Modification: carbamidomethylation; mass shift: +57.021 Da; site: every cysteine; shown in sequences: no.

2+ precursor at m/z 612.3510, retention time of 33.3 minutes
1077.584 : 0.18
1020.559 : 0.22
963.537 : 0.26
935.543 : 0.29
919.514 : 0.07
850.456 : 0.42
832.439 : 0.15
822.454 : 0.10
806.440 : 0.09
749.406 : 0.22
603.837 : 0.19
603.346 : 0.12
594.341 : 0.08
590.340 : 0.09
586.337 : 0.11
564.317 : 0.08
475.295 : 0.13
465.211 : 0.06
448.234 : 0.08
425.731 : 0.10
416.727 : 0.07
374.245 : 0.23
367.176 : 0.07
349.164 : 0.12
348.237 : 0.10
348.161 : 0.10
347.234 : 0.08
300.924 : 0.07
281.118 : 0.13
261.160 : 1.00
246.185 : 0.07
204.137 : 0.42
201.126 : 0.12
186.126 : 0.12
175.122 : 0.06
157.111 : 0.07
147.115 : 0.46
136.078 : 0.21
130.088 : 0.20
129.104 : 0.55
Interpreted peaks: y1 147.115; y2 204.137; y3 261.160; y4 374.245; y5 475.295; b5 586.337; b6 749.406; b7 850.456; b7^2+ 425.731; b8 963.537; b9 1020.559; b10 1077.584; y1-H2O 129.104; y1-NH3 130.088; y2-H2O 186.126; y8-H2O 822.454; b7-H2O 832.439; b7-H2O^2+ 416.727; a8 935.543; parent-H2O^2+ 603.346; parent-NH3^2+ 603.837; Imm-Y 136.078
Proposed peptide: RNITTYTIGGK
Match probability: 99%
Modifications: none | Molecular formula: C53H90N16O17 | Calculated monoisotopic mass: 1222.6670 Da | Cleavages seen: 6 of 10 | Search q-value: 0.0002 | Taxon: Brochothrix thermosphacta | Neutral mass: 1222.687 Da

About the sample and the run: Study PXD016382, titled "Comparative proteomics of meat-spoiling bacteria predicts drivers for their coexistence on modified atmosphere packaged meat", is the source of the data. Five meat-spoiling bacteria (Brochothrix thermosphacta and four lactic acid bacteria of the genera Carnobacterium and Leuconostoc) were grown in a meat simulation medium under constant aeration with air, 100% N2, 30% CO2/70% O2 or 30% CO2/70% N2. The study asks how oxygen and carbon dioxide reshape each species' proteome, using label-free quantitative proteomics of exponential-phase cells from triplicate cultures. Experimental condition: material: bacterial cells; medium: meat simulation medium; time: exponential growth phase. The protein sample was treated with trypsin for digestion. Measured on Q Exactive HF-X (HCD).